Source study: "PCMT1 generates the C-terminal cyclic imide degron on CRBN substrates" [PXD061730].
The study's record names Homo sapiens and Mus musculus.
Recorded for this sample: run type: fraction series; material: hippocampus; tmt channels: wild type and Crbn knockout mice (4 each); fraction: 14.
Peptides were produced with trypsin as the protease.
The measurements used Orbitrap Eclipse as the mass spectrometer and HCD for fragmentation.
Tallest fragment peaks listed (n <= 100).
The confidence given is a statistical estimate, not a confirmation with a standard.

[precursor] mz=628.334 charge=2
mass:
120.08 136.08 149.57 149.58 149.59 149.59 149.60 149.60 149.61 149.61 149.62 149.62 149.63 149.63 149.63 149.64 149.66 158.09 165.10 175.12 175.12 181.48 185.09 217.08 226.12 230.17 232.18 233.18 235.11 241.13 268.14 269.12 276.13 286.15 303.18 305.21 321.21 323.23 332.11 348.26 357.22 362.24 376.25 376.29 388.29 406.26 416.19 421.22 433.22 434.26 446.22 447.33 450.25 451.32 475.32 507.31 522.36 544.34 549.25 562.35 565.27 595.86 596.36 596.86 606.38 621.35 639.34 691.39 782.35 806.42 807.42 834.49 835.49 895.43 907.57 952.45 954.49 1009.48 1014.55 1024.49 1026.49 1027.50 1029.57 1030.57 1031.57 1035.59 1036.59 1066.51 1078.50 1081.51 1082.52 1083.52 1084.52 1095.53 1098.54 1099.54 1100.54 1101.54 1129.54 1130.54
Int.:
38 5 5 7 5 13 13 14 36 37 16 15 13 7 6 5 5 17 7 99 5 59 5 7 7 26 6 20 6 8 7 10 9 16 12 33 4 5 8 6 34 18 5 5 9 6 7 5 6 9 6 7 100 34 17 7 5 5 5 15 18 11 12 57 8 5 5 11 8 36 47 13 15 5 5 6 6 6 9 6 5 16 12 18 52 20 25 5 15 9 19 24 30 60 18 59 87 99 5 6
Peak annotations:
120.08 immonium F
158.09 y1-NH3
175.12 y1
286.15 y2-NH3
303.18 y2
305.21 intact tag
332.11 SED internal
362.24 b1
433.22 y3-NH3
447.33 a2
450.25 y3
475.32 b2
544.34 b3-H2O
562.35 b3
565.27 y4
691.39 b4
806.42 b5
Match: (+304.21)-GLSEDFQR (0.99)
PTMs: a TMTpro tag on the N-terminus; Calculated monoisotopic mass: 1254.6529 Da; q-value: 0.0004; Protein match: Neurochondrin (Ncdn, Q9Z0E0); Protein positions: 224-231; Taxon: Mus musculus